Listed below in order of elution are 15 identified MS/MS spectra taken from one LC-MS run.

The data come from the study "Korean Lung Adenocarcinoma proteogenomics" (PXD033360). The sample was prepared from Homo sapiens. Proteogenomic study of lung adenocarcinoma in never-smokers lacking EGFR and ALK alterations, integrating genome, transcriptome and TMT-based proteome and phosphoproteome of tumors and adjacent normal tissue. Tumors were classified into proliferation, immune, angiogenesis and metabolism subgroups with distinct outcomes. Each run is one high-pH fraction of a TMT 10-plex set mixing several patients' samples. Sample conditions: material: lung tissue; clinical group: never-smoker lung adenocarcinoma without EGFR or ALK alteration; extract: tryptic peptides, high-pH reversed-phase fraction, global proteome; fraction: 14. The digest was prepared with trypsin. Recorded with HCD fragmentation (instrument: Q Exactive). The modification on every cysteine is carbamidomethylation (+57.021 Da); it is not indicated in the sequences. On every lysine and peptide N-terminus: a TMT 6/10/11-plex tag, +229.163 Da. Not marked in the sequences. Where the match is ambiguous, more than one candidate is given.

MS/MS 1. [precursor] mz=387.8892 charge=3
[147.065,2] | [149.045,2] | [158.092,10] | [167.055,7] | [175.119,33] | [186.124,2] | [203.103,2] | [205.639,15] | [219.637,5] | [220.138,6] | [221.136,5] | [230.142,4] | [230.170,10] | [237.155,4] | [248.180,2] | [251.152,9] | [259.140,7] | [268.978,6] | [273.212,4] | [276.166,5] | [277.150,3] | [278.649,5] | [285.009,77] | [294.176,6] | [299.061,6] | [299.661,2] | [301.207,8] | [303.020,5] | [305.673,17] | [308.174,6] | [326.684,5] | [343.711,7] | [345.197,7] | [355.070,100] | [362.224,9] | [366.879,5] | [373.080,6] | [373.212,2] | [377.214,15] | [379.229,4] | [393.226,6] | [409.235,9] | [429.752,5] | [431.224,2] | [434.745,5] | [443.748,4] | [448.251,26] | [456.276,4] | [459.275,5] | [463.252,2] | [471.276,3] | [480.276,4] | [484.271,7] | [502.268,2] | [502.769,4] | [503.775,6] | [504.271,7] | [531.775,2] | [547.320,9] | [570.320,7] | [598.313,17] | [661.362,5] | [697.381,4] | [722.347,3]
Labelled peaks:
158.092 y1-NH3
175.119 y1
230.170 whole tag
251.152 b2²⁺
259.140 y2-NH3
276.166 y2
299.661 b3-NH3²⁺
308.174 b3²⁺
345.197 b1
377.214 y3
393.226 b5²⁺
409.235 y7²⁺
431.224 y4-NH3
434.745 b6-H2O²⁺
443.748 b6²⁺
448.251 y4
484.271 b2-NH3
547.320 y5
598.313 b3-NH3
661.362 y6
697.381 b4-NH3
Best match: DRNVATTR
Est. probability: 0.99

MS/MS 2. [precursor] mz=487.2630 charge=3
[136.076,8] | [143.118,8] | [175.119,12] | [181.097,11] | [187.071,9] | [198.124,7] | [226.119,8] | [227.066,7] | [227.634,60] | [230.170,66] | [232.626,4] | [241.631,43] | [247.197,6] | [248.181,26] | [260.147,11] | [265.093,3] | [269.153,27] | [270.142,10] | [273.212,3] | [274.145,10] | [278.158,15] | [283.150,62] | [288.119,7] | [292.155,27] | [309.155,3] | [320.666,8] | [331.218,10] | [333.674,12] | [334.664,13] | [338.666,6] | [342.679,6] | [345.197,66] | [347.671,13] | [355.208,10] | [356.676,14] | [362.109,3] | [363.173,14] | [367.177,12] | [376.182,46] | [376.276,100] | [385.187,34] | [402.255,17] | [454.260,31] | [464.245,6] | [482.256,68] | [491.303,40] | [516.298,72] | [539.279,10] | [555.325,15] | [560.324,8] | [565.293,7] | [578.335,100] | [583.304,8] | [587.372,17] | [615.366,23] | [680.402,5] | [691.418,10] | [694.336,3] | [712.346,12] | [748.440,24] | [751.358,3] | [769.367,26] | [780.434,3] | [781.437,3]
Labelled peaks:
187.071 int(EG)
230.170 whole tag
232.626 b2-H2O²⁺
241.631 b2²⁺
283.150 b3-H2O²⁺
288.119 int(TEG)
292.155 b3²⁺
345.197 b1
347.671 b4-H2O²⁺
356.676 b4²⁺
376.182 b5-H2O²⁺
376.276 y1
385.187 b5²⁺
454.260 a2
464.245 b2-H2O
482.256 b2
491.303 y2
560.324 y3-H2O
565.293 b3-H2O
578.335 y3
583.304 b3
691.418 y4
694.336 b4-H2O
712.346 b4
748.440 y5
751.358 b5-H2O
769.367 b5
Best match: DHTEGLSDK
Est. probability: 0.99

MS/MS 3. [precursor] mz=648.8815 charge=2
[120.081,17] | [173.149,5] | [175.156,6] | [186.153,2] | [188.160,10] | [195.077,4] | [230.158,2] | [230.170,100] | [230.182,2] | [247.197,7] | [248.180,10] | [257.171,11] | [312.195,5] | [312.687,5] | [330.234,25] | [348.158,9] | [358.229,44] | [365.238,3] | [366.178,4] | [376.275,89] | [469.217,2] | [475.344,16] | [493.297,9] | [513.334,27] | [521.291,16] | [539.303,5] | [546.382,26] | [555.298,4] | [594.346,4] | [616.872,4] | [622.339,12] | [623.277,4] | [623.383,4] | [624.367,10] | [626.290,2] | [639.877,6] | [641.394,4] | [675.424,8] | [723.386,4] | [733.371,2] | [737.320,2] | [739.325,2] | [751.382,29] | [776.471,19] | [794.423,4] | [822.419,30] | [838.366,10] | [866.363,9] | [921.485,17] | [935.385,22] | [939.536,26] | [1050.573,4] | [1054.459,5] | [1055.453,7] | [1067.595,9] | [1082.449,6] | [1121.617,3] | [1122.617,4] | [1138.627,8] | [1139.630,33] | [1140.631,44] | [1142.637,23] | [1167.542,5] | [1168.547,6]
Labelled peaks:
230.170 whole tag
330.234 a1
358.229 b1
376.275 y1
475.344 y2
493.297 a2
521.291 b2
546.382 y3
594.346 a3
622.339 b3
639.877 p-H2O²⁺
675.424 y4
723.386 a4
733.371 b4-H2O
751.382 b4
776.471 y5
794.423 a5
822.419 b5
921.485 b6
939.536 y6
Best match: QYTEAVK
Est. probability: 0.99

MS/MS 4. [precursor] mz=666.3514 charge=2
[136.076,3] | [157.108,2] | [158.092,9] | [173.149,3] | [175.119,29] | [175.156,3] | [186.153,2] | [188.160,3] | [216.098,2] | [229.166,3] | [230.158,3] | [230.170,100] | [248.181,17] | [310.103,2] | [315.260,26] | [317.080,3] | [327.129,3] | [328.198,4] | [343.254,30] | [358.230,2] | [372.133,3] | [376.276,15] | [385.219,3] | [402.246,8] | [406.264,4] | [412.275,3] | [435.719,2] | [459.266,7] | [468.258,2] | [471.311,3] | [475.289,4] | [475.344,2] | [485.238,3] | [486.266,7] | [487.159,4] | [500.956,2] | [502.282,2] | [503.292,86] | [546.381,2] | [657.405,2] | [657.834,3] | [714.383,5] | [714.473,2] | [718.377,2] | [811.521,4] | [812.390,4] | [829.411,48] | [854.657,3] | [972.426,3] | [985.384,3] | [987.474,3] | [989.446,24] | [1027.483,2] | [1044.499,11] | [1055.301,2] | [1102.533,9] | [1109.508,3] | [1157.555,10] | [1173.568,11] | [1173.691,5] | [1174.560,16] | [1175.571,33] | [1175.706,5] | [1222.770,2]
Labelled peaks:
157.108 y1-H2O
158.092 y1-NH3
175.119 y1
216.098 int(TGG)
230.170 whole tag
315.260 a1
327.129 int(PND)
328.198 y3-NH3
343.254 b1
372.133 int(CPN)
385.219 y4-NH3
402.246 y4
475.289 a2
486.266 y5-NH3
487.159 int(CPND)
657.834 p-NH3²⁺
714.383 b4
829.411 b5
972.426 y9-NH3
987.474 b7
989.446 y9
1044.499 b8
Best match: ICPNDTGGLR
Est. probability: 0.99

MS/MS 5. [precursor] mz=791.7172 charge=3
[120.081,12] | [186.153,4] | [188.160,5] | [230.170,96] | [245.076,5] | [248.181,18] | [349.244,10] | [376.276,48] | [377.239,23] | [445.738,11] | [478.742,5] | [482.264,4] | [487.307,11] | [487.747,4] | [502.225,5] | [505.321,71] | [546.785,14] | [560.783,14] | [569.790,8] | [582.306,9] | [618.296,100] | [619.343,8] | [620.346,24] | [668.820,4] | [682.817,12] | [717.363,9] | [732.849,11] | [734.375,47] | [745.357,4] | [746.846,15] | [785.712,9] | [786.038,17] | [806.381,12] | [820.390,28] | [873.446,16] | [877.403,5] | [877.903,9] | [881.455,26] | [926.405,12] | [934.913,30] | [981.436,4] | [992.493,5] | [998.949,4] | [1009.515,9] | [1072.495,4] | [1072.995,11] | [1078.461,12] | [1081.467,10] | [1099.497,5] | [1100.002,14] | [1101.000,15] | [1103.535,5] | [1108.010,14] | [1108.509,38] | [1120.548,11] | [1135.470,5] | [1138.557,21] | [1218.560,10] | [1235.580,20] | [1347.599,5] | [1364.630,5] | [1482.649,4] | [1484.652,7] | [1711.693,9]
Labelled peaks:
120.081 immonium F
230.170 whole tag
245.076 int(ED)
349.244 a1
376.276 y1
377.239 b1
445.738 b5²⁺
487.307 y2-H2O
487.747 b6-NH3²⁺
502.225 int(DRTE)
505.321 y2
560.783 b7²⁺
618.296 b8²⁺
619.343 b3
620.346 y3
682.817 b9²⁺
717.363 y4-NH3
734.375 b4
746.846 b10²⁺
785.712 p-H2O³⁺
786.038 p-NH3³⁺
873.446 b5-NH3
877.403 b12²⁺
877.903 y12²⁺
881.455 y5
926.405 b13-NH3²⁺
934.913 b13²⁺
992.493 y6-NH3
998.949 y14²⁺
1009.515 y6
1103.535 b7-NH3
1120.548 b7
1138.557 y7
1218.560 b8-NH3
1235.580 b8
1347.599 b9-NH3
1364.630 b9
Best match: FQNDRTEDEQFNDEK
Est. probability: 0.99

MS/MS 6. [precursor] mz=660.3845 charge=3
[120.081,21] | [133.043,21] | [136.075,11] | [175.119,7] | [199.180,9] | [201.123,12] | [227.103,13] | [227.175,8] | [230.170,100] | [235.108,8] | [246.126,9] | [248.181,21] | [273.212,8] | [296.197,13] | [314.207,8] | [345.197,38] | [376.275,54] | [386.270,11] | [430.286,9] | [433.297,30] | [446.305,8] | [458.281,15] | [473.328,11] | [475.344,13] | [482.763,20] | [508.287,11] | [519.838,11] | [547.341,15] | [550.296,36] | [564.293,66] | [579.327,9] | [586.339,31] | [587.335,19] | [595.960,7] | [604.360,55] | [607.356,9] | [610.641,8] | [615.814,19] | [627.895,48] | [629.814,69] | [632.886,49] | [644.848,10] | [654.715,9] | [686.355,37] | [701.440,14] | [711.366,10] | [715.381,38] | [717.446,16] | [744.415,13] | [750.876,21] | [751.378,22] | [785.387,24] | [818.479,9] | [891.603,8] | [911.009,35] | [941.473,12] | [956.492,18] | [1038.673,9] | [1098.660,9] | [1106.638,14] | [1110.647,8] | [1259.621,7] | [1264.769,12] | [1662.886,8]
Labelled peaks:
120.081 immonium F
230.170 whole tag
345.197 b1
376.275 y1
430.286 a2
446.305 y4²⁺
458.281 b2
519.838 y5²⁺
586.339 b3
632.886 y7²⁺
654.715 p-NH3³⁺
715.381 b4
891.603 y4
941.473 b6
1038.673 y5
1264.769 y7
Best match: DLQEPEFSAKK
Est. probability: 0.99

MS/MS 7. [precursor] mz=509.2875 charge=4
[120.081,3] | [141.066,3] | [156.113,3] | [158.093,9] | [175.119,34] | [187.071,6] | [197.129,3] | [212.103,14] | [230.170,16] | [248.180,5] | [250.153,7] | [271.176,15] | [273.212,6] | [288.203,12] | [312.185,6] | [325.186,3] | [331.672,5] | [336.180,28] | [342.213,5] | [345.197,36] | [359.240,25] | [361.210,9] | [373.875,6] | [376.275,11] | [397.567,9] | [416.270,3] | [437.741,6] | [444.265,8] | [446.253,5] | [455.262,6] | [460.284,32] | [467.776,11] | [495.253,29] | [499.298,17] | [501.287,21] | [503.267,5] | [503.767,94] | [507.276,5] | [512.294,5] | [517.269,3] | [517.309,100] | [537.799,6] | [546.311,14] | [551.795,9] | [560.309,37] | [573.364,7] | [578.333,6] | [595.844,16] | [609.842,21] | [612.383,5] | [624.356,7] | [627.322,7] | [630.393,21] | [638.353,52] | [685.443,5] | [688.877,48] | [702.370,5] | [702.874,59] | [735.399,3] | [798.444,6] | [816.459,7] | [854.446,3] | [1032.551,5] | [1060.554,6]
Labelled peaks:
158.093 y1-NH3
175.119 y1
187.071 int(GE)
230.170 whole tag
250.153 y5-H2O²⁺
271.176 y2-NH3
288.203 y2
336.180 b7³⁺
342.213 y3-NH3
345.197 b1
359.240 y3
373.875 b8³⁺
416.270 a2
437.741 b6-NH3²⁺
444.265 b2
446.253 b6²⁺
460.284 y4
495.253 b7-NH3²⁺
499.298 y5-H2O
501.287 b3
503.767 b7²⁺
517.309 y5
551.795 b8-NH3²⁺
560.309 b8²⁺
609.842 b9²⁺
612.383 y6-H2O
630.393 y6
638.353 b10²⁺
702.874 b11²⁺
735.399 b5
798.444 y8-H2O
816.459 y8
Best match: DVGPHRDLVGELGTALR
Est. probability: 0.99

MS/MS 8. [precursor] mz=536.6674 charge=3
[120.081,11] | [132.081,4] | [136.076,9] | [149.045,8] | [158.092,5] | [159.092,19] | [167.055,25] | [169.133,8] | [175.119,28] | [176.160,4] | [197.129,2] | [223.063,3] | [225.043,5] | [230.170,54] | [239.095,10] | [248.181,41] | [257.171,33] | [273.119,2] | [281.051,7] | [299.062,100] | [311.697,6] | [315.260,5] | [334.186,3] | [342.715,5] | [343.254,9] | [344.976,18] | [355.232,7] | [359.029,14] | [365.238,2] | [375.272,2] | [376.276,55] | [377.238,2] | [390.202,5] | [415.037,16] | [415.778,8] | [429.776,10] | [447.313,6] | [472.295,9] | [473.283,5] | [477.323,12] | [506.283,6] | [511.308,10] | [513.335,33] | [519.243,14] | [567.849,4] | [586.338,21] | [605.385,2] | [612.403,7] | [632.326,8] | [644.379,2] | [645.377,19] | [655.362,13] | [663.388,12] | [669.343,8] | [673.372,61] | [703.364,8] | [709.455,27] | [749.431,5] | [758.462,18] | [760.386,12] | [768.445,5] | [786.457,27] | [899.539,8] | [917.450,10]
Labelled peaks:
230.170 whole tag
257.171 y2²⁺
315.260 a1
334.186 int(PVH)
343.254 b1
355.232 y4²⁺
376.276 y1
472.295 b2
513.335 y2
586.338 b3
612.403 y3
645.377 a4
655.362 b4-H2O
673.372 b4
709.455 y4
758.462 a5
768.445 b5-H2O
786.457 b5
899.539 b6
Best match: LENSIIPVHK
Est. probability: 0.99

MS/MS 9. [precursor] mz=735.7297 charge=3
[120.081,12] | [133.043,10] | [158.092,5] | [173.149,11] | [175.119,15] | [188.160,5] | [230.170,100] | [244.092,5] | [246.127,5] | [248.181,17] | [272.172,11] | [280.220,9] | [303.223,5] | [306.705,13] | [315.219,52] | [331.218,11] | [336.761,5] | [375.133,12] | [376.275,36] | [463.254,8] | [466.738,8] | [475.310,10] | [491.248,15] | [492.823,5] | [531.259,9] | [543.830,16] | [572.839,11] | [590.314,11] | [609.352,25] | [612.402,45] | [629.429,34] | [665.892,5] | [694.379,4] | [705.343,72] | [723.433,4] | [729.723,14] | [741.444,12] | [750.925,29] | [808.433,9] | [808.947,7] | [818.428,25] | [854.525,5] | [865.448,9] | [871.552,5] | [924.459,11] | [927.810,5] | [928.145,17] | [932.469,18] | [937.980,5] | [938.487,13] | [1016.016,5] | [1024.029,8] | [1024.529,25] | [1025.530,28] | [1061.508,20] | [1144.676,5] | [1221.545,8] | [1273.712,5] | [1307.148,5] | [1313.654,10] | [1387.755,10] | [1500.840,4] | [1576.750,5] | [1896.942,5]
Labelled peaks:
133.043 immonium C(cam)
230.170 whole tag
244.092 int(NE)
303.223 a1
306.705 y3-NH3²⁺
315.219 y3²⁺
331.218 b1
375.133 int(CVD)
376.275 y1
463.254 a2
491.248 b2
492.823 y6²⁺
572.839 y7²⁺
590.314 b3
612.402 y3-NH3
629.429 y3
694.379 y9²⁺
705.343 b4
729.723 p-H2O³⁺
741.444 y4-NH3
750.925 y10²⁺
808.433 y11²⁺
818.428 b5
854.525 y5-NH3
871.552 y5
932.469 b6
937.980 y13²⁺
1061.508 b7
1144.676 y7
1221.545 b8
1273.712 y8
1387.755 y9
1500.840 y10
1576.750 b11
Best match: TCVDINECLLEPRK
Est. probability: 0.99

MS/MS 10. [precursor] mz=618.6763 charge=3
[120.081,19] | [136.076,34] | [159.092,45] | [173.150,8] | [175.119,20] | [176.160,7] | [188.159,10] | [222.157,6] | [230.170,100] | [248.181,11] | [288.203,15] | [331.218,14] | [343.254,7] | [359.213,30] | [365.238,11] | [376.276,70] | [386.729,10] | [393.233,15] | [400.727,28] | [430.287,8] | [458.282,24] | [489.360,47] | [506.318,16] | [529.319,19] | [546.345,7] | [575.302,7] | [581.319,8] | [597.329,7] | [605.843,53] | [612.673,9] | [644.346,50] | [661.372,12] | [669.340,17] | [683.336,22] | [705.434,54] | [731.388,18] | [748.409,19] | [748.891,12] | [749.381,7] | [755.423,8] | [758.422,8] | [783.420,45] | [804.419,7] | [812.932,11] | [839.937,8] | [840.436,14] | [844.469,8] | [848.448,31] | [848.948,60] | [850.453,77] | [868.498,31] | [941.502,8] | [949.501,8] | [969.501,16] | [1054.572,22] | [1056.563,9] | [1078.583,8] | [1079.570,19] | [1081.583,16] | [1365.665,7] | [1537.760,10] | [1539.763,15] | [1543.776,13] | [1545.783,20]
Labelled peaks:
136.076 immonium Y
159.092 immonium W
230.170 whole tag
331.218 a1
359.213 b1
376.276 y1
400.727 b5²⁺
430.287 a2
458.282 b2
489.360 y2
529.319 b3
575.302 b7²⁺
597.329 y7-NH3²⁺
605.843 y7²⁺
612.673 p-H2O³⁺
644.346 b4
683.336 b9²⁺
705.434 y4
748.409 y10²⁺
783.420 b5-NH3
868.498 y5
969.501 b6-NH3
1054.572 y6
1365.665 b9
Best match: EVADRWYSEIK
Est. probability: 0.99

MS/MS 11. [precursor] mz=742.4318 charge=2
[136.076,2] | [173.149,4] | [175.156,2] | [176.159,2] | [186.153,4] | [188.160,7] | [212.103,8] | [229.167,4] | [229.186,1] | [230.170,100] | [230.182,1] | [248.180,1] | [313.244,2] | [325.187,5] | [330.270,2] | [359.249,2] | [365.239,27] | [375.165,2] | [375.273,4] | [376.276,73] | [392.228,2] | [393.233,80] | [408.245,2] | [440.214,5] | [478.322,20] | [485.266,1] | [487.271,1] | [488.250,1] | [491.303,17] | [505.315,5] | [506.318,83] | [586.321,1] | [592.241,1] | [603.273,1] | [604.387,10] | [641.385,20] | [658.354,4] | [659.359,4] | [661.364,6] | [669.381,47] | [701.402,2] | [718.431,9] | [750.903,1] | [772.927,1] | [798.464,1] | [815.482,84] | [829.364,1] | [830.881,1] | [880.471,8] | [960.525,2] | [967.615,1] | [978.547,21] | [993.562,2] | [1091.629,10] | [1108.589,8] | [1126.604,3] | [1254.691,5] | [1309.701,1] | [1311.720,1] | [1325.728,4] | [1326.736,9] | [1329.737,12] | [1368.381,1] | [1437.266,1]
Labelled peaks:
136.076 immonium Y
212.103 int(PN)
230.170 whole tag
325.187 int(PNI)
359.249 y1-NH3
365.239 a1
375.165 int(YPN)
376.276 y1
393.233 b1
408.245 y5²⁺
440.214 int(PNID)
478.322 a2
488.250 int(LYPN)
491.303 y2
506.318 b2
604.387 y3
641.385 a3
669.381 b3
701.402 y4-NH3
718.431 y4
815.482 y5
880.471 b5
978.547 y6
993.562 b6
1091.629 y7
1108.589 b7
Best match: YLYPNIDK
Est. probability: 0.99

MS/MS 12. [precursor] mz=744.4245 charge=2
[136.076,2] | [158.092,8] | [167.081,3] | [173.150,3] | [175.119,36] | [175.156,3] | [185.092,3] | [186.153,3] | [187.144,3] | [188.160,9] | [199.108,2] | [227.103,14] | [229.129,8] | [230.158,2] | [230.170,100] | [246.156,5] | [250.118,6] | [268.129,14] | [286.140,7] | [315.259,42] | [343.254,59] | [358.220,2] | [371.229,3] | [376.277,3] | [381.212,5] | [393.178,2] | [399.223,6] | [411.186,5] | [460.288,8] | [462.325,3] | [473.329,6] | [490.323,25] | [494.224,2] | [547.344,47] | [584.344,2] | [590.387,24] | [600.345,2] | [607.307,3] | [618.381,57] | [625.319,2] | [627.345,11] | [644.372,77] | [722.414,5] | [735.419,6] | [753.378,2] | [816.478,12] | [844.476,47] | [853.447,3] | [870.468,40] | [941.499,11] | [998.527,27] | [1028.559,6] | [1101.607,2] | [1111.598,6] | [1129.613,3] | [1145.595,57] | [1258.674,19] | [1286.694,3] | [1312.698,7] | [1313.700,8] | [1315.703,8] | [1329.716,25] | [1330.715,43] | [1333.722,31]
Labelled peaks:
158.092 y1-NH3
167.081 int(PS-H2O)
175.119 y1
185.092 int(PS)
199.108 int(PE-CO)
227.103 int(PE)
229.129 y2-NH3
230.170 whole tag
246.156 y2
268.129 int(PST-H2O)
286.140 int(PST)
315.259 a1
343.254 b1
399.223 int(PSTI)
411.186 int(PEPS)
460.288 y4
462.325 a2
490.323 b2
547.344 b3
590.387 a4
618.381 b4
625.319 int(PEPSTI)
627.345 y6-NH3
644.372 y6
735.419 p-H2O²⁺
816.478 a6
844.476 b6
853.447 y8-NH3
870.468 y8
941.499 y9
998.527 y10
1028.559 b8
1101.607 a9
1111.598 b9-H2O
1129.613 b9
1145.595 y11
Best match: LFGAPEPSTIAR
Est. probability: 0.99

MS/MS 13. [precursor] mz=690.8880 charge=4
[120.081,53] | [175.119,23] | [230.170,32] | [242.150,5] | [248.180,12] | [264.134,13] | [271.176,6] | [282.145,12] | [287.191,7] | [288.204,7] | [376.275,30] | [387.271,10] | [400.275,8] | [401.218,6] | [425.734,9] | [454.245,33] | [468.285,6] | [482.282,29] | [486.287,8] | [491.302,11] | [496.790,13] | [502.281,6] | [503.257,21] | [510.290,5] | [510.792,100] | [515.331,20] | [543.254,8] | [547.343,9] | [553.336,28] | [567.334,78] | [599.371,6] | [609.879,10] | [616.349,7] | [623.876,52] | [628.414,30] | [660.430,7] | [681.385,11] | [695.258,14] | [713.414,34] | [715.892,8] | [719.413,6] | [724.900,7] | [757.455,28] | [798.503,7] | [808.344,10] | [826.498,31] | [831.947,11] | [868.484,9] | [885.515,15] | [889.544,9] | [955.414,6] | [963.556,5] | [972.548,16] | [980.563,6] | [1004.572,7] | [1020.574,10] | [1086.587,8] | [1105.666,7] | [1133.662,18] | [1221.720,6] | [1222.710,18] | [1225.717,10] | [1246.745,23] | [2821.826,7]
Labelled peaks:
120.081 immonium F
175.119 y1
230.170 whole tag
242.150 int(QL)
264.134 int(PPS-H2O)
271.176 y2-NH3
282.145 int(PPS)
288.204 y2
387.271 y3
482.282 b6²⁺
486.287 b2
502.281 b7-NH3²⁺
510.792 b7²⁺
515.331 y4
543.254 int(PPSFN)
567.334 b8²⁺
599.371 b3
623.876 b9²⁺
628.414 y5
713.414 b4
757.455 y6
798.503 a5
826.498 b5
868.484 y7-NH3
885.515 y7
963.556 b6
972.548 y8
1020.574 b7
1086.587 y9
1105.666 a8
1133.662 b8
1246.745 b9
Best match: QQLNIHGLLPPSFNSQEIQVLR
Est. probability: 0.99

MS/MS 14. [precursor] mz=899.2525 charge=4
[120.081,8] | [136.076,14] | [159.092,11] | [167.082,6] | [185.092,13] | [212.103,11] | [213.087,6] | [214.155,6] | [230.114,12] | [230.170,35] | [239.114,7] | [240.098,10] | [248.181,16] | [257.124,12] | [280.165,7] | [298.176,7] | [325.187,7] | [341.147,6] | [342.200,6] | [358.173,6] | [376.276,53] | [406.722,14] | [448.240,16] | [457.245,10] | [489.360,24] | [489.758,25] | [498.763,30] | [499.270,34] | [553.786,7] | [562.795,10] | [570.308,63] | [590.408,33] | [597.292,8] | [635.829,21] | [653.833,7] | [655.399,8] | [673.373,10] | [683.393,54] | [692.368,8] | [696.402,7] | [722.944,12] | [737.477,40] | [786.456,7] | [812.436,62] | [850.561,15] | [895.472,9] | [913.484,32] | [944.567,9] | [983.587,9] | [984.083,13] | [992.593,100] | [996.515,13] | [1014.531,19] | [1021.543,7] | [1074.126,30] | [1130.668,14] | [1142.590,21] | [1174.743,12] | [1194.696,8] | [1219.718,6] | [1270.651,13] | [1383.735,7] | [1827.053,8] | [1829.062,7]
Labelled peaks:
120.081 immonium F
136.076 immonium Y
230.170 whole tag
280.165 int(PSL-H2O)
298.176 int(PSL)
325.187 int(PNL)
358.173 int(TQQ)
376.276 y1
489.360 y2
499.270 b3-CH4SO
570.308 b4-CH4SO
590.408 y3
683.393 b5-CH4SO
696.402 int(PSLLER)
722.944 y10²⁺
737.477 y4
812.436 b6-CH4SO
850.561 y5
913.484 b7-CH4SO
983.587 y15-H2O²⁺
984.083 y15-NH3²⁺
992.593 y15²⁺
1014.531 b8-CH4SO
1074.126 y16²⁺
1130.668 y17²⁺
1142.590 b9-CH4SO
1174.743 y8
1194.696 y18²⁺
1270.651 b10-CH4SO
1383.735 b11-CH4SO
Best match: M[+15.9949]GEAIETTQQLYPSLLERNPNLLFTLK
Est. probability: 0.90

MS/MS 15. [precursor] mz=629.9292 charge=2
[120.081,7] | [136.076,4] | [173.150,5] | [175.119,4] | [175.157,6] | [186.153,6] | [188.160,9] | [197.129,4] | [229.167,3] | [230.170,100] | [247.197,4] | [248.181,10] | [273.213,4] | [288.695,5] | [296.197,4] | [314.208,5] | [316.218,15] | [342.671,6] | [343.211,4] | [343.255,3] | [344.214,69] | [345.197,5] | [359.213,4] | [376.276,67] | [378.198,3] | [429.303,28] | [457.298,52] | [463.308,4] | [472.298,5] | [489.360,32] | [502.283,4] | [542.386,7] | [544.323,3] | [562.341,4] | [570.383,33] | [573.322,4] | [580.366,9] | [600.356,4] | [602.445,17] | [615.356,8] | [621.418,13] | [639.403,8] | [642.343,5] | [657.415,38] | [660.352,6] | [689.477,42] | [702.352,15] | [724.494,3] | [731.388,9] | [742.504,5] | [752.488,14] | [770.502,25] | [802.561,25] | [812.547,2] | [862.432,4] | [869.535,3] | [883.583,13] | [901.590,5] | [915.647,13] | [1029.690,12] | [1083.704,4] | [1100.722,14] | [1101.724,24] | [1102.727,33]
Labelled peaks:
230.170 whole tag
296.197 int(LLS-H2O)
314.208 int(LLS)
316.218 a1
344.214 b1
376.276 y1
429.303 a2
457.298 b2
489.360 y2
542.386 a3
570.383 b3
602.445 y3
621.418 p-NH3²⁺
639.403 b4-H2O
657.415 b4
689.477 y4
742.504 a5
752.488 b5-H2O
770.502 b5
802.561 y5
883.583 b6
915.647 y6
Best match: NLLSLLK
Est. probability: 0.99